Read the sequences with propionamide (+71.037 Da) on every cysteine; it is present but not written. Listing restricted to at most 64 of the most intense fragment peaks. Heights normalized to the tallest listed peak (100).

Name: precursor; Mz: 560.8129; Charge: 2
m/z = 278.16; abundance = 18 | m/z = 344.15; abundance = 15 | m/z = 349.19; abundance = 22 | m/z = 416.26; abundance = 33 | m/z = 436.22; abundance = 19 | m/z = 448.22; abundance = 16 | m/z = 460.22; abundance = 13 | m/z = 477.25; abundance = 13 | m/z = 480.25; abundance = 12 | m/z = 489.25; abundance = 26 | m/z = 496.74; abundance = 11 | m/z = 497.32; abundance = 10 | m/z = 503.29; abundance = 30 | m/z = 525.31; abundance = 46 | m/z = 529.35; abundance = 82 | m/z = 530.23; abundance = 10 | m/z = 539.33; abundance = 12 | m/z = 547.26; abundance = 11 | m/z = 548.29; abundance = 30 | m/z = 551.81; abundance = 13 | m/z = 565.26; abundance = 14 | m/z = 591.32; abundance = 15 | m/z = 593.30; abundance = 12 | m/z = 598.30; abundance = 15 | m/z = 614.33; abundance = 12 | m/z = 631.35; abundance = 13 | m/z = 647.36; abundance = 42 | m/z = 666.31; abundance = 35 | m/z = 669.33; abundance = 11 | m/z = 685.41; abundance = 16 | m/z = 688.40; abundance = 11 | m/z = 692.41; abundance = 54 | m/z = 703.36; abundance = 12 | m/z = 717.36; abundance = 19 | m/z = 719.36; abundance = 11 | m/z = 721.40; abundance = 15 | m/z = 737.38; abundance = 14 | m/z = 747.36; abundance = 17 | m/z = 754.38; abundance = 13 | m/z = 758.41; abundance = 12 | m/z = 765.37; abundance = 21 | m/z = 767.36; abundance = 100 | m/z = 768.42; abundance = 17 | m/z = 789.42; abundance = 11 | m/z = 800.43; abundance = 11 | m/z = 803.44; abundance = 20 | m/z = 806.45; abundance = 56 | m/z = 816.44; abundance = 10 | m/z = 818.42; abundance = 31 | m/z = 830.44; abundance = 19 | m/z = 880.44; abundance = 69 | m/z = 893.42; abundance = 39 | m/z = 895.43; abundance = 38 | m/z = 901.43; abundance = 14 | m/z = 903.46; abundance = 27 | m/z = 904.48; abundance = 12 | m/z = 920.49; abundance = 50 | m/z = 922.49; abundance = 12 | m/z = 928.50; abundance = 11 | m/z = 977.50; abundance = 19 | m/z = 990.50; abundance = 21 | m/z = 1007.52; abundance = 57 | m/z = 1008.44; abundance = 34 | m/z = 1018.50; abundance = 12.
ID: LSNNYLQIR 0.99
PTMs: none
Chemical formula: C49H81N15O15
Precursor error: +6.8 ppm
Share of listed intensity explained: 27%
Bond coverage: 6 of 8
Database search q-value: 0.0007
Protein match: Neural cell adhesion molecule 1 (NCAM1, P13591)
Position in protein: 169-177
Protein's organism: Homo sapiens
Observed mass: 1119.611 Da
Termini: one end was not made by the enzyme
Order not shown by the fragments: Q7-R9
Interpreted peaks:
- y3, 416.26
- y4, 529.35
- precursor-H2O++, 551.81
- y5, 692.41
- y6-NH3, 789.42
- y6, 806.45
- y7-NH3, 903.46
- y7, 920.49
- b8-H2O, 928.50
- y8-NH3, 990.50
- y8, 1007.52

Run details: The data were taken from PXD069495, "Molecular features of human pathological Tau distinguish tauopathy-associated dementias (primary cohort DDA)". The origin of the sample is Homo sapiens. Recorded for this sample: material: cerebral cortex; clinical group: Alzheimer disease; extract: sarkosyl-insoluble fraction. Proteolysis: trypsin. Spectra from timsTOF Pro.